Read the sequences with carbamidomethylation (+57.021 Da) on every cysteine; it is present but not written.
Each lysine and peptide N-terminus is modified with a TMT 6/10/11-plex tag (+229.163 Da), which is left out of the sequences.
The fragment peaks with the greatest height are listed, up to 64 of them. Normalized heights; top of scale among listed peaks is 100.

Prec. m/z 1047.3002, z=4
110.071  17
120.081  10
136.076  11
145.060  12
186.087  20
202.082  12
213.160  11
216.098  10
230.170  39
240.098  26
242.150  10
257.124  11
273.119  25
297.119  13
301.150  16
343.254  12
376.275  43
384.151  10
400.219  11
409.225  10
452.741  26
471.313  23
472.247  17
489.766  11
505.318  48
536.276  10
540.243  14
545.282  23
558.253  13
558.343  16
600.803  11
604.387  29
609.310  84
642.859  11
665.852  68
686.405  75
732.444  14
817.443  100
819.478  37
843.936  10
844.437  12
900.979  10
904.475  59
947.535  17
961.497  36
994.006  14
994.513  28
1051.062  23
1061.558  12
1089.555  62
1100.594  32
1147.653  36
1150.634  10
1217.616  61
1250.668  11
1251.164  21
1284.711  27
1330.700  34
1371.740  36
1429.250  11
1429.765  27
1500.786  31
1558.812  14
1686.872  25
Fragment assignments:
- y1, 376.275
- y2, 505.318
- y3, 604.387
- y4, 732.444
- y5, 819.478
- y6, 947.535
- y8, 1147.653
- y9, 1284.711
- y9++, 642.859
- y10, 1371.740
- y11, 1500.786
- y12++, 843.936
- y15++, 994.513
- y16++, 1051.062
- y17++, 1100.594
- y20++, 1250.668
- b1, 343.254
- b2, 471.313
- b3, 558.343
- b4, 686.405
- b5, 817.443
- b6, 904.475
- b7, 961.497
- b8, 1089.555
- b9, 1217.616
- b10, 1330.700
- b11, 1429.765
- b12, 1558.812
- b13, 1686.872
- a8, 1061.558
- internal-SG, 145.060
- internal-GQ, 186.087
- internal-SN, 202.082
- internal-LV, 213.160
- internal-QS, 216.098
- internal-QL, 242.150
- internal-QQ, 257.124
- internal-SGQ, 273.119
- internal-SNV, 301.150
- internal-SNVV, 400.219
- Imm-H, 110.071
- tag ion, 230.170
- y12++ M+1, 844.437
- y20++ M+1, 1251.164
Peptide call: LQSQMSGQQLVEQSNVVLSTLWESHVTQSQVEK [almost certain]
Mods: only the fixed ones
Calculated monoisotopic mass: 4185.1782 Da
Mass error: -1.5 ppm
Matched intensity: 75%
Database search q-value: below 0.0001
Organism: Mus musculus
Residues the ladder does not order: S14-V16, S19-L21, V26-T27

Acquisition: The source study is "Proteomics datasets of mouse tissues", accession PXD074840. Sample species: Mus musculus. Protein digestion was performed with trypsin. Fragment spectra were generated by HCD and measured on Orbitrap Exploris 240.